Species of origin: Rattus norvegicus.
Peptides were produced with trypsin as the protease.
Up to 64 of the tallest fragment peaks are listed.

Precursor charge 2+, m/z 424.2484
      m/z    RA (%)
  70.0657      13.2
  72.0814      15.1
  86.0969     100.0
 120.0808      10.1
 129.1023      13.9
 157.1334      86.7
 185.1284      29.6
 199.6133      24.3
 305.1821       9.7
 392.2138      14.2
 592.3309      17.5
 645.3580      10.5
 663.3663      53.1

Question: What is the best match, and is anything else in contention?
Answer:
- ALASLSGTK (prob. 99%)

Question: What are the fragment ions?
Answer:
imm(L/I): 86.0969
y1-H2O: 129.1023
a2: 157.1334
b2: 185.1284
y3: 305.1821
y4: 392.2138
y6: 592.3309
y7-H2O: 645.3580
y7: 663.3663

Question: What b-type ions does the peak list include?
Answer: b2.

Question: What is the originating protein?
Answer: Similar to carboxypeptidase A4 (Predicted) (Cpa4, A6IEG9), residues 341 to 349.